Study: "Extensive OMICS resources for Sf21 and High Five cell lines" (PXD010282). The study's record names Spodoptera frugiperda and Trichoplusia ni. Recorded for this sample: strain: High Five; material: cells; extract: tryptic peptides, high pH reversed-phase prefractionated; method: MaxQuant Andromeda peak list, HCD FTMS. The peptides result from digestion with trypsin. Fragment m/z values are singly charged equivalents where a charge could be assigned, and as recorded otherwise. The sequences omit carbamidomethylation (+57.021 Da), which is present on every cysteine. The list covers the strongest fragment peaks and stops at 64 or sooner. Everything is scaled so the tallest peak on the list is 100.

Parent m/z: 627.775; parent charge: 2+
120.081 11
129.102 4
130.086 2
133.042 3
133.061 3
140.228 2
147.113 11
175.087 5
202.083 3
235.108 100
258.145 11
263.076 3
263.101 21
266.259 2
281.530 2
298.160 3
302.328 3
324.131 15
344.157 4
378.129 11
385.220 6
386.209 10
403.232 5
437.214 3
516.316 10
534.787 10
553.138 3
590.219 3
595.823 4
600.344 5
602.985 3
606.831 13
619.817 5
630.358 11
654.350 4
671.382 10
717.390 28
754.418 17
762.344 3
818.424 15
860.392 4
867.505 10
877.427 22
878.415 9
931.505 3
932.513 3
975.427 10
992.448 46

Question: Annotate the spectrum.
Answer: 120.081 (imm. F) | 129.102 (y1-H2O) | 130.086 (y1-NH3) | 133.042 (imm. C(cam)) | 147.113 (y1) | 202.083 (internal-SN) | 235.108 (a2) | 258.145 (y2-NH3) | 263.101 (b2) | 378.129 (b3) | 385.220 (y3-H2O) | 386.209 (y3-NH3) | 403.232 (y3) | 516.316 (y4) | 630.358 (y5) | 717.390 (y6) | 860.392 (y7-NH3) | 877.427 (y7) | 975.427 (y8-NH3) | 992.448 (y8)

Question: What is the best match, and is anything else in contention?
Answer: DFDCSNLQQK
Certainty: confident